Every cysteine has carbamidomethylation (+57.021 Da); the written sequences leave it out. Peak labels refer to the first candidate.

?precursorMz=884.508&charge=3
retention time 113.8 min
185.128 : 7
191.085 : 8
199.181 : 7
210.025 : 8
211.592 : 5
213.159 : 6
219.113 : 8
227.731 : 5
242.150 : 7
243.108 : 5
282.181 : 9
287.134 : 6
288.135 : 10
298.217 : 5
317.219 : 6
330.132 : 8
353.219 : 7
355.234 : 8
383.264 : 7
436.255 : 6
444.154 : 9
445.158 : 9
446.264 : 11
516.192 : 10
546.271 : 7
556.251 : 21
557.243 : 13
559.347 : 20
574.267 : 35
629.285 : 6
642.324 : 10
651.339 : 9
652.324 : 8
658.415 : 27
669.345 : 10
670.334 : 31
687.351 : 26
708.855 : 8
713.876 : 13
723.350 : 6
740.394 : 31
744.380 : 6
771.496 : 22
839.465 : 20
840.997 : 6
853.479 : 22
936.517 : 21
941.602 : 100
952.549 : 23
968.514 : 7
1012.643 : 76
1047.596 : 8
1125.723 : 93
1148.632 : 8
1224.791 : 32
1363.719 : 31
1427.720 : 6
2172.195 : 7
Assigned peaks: 317.219 (y3+), 446.264 (y4+), 559.347 (y5+), 658.415 (y6+), 771.496 (y7+), 941.602 (y9+), 1012.643 (y10+), 1125.723 (y11+), 1224.791 (y12+), 574.267 (b6+), 687.351 (b7+), 968.514 (b10+), 444.154 (b5-NH3+), 556.251 (b6-H2O+), 557.243 (b6-NH3+), 669.345 (b7-H2O+), 670.334 (b7-NH3+), 191.085 (a2+), 546.271 (a6+), 185.128 (int. AI), 213.159 (int. VI), 242.150 (int. IAG), 243.108 (int. AGN), 282.181 (int. IPA), 287.134 (int. TNA), 353.219 (int. PAIA), 355.234 (int. AVIA), 383.264 (int. GLIV)
Call: SMAGNIIPAIATTNAVIAGLIVLEGLK as its M+1 isotope
Estimated confidence: 0.50
Competing matches: SMAGNIIPAIATTN[+0.9840]AVIAGLIVLEGLK (prob. 0.40)
Species: Homo sapiens | Precursor neutral mass: 2650.502 Da (M+1 peak)

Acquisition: The sample analysed here came from Homo sapiens. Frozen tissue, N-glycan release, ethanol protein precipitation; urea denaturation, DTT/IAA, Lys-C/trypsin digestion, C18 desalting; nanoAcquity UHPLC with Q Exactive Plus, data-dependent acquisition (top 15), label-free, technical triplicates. Recorded for this sample: material: lung tissue; clinical group: lung adenocarcinoma tumor; method: nanoLC-MS/MS, Q Exactive Plus, data-dependent, label-free. Proteins were cut into peptides with trypsin. The fragmentation method was HCD.